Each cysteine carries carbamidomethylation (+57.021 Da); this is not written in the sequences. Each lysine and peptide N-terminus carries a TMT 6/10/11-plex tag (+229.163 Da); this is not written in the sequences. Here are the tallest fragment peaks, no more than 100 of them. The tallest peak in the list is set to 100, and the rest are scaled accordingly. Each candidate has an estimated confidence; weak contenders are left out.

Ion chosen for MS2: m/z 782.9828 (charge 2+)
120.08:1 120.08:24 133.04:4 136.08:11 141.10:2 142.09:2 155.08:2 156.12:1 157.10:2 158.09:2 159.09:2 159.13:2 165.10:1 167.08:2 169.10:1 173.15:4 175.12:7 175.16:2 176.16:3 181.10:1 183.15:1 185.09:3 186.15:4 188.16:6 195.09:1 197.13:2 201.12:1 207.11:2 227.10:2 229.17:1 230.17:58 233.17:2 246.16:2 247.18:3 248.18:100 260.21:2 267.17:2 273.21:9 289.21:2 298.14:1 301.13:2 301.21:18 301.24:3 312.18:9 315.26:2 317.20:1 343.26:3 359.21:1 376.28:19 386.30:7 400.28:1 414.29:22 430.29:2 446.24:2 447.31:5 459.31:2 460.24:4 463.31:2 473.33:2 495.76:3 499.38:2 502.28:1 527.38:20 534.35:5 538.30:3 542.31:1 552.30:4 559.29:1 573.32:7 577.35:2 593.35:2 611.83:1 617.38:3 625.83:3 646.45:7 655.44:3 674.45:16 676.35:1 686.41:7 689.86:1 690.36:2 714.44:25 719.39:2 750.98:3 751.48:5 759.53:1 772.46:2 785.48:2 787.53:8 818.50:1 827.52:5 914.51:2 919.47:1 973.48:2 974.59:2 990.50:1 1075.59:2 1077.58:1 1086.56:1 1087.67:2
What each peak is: 120.08 (imm. F), 230.17 (whole tag), 273.21 (a_1), 301.21 (b_1), 376.28 (y_1), 386.30 (a_2), 414.29 (b_2), 430.29 (y_2-17), 447.31 (y_2), 499.38 (a_3), 527.38 (b_3), 534.35 (y_3), 617.38 (y_4-64), 646.45 (a_4), 674.45 (b_4), 714.44 (y_5-64), 750.98 (prec-64^2+), 751.48 (prec-64^2+ isotope), 759.53 (a_5), 787.53 (b_5), 827.52 (y_6-64), 974.59 (y_7-64), 1087.67 (y_8-64)
Best match: AILFLPM(+15.99)SAK (99%)
Modifications: oxidation on M7
Chemical formula: C68[13C]8H127N13[15N]2O17S
Precursor error: +3.0 ppm
Bonds covered: 8 of 9
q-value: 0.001
Protein: Fibroblast growth factor 2 (Fgf2, P15655)
Organism: Mus musculus
Measured neutral mass: 1563.951 Da
Residues the ladder does not order: P6-M7

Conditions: The biological source of the sample is Mus musculus. Triton X-100 insoluble spinal cord fraction, EasyPep trypsin/Lys-C digestion, TMT labelling, pooled, high-pH reversed-phase fractionation into 8 fractions, 135 min nanoLC gradient, Orbitrap Fusion Lumos, MS2 at 50k resolution. Sample conditions: material: spinal cord, Triton X-100 insoluble fraction; extract: 0.5% Triton X-100 insoluble fraction. Cleaved with trypsin. Instrument of acquisition: Orbitrap Fusion Lumos.